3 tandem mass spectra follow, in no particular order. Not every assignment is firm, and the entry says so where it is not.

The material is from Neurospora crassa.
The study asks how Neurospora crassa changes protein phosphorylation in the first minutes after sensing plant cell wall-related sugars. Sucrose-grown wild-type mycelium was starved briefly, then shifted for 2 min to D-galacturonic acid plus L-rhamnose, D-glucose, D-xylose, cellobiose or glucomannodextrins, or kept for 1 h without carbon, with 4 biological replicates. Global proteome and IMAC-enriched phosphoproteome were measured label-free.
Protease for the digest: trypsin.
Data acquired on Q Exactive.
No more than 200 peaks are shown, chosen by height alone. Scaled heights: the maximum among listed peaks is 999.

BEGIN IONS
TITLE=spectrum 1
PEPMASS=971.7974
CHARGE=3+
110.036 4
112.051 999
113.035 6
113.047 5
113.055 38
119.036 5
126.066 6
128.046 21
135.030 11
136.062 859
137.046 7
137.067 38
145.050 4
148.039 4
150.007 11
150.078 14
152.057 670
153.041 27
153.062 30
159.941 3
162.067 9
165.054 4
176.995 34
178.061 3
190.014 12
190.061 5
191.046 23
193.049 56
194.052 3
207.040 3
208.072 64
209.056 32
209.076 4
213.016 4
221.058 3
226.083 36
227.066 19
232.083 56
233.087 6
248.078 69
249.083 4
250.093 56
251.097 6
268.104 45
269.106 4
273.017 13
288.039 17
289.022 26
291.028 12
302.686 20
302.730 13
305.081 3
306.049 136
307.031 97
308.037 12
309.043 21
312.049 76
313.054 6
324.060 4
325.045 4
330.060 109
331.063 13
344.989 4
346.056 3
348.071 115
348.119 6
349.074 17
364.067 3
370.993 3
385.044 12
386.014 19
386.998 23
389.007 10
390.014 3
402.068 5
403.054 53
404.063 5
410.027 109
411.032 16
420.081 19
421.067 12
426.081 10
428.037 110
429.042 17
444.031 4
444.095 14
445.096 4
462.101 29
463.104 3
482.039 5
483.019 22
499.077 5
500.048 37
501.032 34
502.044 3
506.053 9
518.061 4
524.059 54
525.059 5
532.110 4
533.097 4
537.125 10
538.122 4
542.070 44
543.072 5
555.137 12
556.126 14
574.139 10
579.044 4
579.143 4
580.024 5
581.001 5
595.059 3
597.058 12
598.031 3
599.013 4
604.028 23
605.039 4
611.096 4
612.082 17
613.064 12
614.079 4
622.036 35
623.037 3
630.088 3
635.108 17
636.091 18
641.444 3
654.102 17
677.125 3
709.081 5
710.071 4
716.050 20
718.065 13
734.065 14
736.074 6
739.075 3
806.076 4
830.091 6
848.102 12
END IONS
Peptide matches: not identified

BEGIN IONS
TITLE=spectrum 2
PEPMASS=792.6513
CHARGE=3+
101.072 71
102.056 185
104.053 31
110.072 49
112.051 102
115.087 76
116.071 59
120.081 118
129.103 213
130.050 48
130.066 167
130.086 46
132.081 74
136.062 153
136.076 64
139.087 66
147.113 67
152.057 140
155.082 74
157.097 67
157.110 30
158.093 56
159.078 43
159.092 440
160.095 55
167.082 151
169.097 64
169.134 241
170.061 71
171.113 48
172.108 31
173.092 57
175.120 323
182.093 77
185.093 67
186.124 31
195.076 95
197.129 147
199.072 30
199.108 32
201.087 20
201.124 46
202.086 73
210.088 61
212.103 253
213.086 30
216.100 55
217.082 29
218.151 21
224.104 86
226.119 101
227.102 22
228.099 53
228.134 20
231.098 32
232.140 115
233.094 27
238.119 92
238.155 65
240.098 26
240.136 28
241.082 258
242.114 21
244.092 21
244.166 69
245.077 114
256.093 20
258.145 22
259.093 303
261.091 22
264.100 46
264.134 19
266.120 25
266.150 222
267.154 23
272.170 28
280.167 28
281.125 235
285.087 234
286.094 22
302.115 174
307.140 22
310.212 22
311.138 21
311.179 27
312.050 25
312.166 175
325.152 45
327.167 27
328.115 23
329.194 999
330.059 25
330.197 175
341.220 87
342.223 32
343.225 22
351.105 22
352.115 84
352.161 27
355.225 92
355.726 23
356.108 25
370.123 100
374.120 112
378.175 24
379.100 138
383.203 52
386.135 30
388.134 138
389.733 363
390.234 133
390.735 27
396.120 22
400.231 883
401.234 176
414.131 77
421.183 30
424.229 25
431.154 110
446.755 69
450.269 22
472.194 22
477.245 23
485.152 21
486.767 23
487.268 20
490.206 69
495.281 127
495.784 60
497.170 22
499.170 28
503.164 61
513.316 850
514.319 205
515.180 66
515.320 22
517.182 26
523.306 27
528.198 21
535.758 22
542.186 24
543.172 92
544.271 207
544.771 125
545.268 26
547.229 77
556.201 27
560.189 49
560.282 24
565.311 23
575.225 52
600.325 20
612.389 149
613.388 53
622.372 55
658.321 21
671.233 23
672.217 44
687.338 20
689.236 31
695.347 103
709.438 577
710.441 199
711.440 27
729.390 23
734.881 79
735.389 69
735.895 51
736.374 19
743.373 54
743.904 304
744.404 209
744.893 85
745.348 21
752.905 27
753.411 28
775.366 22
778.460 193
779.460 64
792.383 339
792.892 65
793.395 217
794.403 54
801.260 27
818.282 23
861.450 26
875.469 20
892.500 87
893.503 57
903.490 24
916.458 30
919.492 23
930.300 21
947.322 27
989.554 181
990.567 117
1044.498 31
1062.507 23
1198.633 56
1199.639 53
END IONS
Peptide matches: unknown

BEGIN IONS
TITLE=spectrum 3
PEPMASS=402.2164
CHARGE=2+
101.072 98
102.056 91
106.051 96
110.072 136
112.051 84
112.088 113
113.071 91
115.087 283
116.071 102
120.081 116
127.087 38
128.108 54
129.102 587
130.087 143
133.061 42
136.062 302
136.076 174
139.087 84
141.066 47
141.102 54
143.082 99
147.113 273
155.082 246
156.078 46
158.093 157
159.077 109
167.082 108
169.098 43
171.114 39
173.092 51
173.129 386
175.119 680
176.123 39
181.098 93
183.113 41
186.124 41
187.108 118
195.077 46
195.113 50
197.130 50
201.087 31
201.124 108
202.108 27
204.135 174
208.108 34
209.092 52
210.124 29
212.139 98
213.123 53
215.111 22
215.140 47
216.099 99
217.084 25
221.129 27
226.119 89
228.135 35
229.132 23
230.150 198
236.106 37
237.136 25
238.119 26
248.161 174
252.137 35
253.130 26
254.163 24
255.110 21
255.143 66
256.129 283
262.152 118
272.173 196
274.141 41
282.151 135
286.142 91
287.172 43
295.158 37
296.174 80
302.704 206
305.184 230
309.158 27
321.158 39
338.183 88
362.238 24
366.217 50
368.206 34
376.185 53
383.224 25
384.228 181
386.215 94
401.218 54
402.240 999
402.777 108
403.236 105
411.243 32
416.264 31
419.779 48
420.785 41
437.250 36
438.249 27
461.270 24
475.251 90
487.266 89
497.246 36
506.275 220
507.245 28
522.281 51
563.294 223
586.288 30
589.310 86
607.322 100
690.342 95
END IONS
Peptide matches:
1. ISQVGDGK	fairly confident, 85%
2. something else	doubtful, 15%
Calculated mass: 802.4185 Da; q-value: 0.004
Ion assignments: immonium Q at 101.07; y1-18 at 129.10; y1-17 at 130.09; y1 at 147.11; a2 at 173.13; b2-18 at 183.11; y2-18 at 186.12; y2-17 at 187.11; b2 at 201.12; y2 at 204.14; y4 at 376.19; y5 at 475.25; y6-17 at 586.29; y7 at 690.34